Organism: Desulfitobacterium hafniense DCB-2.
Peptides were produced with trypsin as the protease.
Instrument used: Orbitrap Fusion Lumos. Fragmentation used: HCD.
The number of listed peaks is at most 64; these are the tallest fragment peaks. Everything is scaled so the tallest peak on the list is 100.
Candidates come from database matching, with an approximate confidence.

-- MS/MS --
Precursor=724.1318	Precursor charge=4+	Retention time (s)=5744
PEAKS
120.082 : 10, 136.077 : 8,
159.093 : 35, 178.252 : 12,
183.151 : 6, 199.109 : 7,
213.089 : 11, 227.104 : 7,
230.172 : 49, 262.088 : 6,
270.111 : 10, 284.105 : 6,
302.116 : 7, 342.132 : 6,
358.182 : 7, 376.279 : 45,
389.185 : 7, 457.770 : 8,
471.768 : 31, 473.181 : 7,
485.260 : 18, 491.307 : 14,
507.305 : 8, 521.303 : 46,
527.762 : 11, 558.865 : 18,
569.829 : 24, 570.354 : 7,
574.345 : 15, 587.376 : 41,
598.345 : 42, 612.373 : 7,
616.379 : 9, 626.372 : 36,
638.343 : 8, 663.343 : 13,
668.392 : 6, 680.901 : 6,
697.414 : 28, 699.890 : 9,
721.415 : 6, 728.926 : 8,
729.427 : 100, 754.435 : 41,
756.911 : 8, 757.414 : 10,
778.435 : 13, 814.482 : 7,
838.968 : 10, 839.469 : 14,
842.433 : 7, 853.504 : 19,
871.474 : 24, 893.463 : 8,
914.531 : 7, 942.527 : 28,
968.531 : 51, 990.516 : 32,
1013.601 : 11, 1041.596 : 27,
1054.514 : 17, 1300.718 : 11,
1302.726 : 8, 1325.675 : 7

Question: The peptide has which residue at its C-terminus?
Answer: That is lysine (K).

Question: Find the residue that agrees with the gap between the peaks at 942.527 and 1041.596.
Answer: It works out to 99.069, which fits valine (V) (residue mass 99.068).

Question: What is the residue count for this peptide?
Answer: 21 residues in total.

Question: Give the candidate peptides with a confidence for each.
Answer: {"(+229.16)-RIQGEEVPLM(+15.99)NLDVPDGFM(+15.99)DK(+229.16)": "99%"}

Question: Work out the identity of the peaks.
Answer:
m/z 120.082: imm. F
m/z 230.172: cleaved tag
m/z 270.111: int(PDG)
m/z 358.182: int(PLM(+15.99))
m/z 376.279: y1
m/z 471.768: b6^2
m/z 491.307: y2
m/z 521.303: b7^2
m/z 527.762: y7^2
m/z 569.829: b8^2
m/z 574.345: y3-64
m/z 626.372: b9^2
m/z 638.343: y3
m/z 699.890: b10^2
m/z 721.415: y4-64
m/z 756.911: b11^2
m/z 757.414: b11^2 M+1
m/z 778.435: y5-64
m/z 842.433: y5
m/z 893.463: y6-64
m/z 914.531: a6
m/z 942.527: b6
m/z 990.516: y7-64
m/z 1013.601: a7
m/z 1041.596: b7
m/z 1054.514: y7

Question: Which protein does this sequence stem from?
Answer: Septum site-determining protein MinD (Dhaf_4346, B8FUT1), residues 236 to 256.

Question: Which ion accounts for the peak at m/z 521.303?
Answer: m/z 521.303: b7^2, the first 7 residues (RIQGEEV), charge 2+.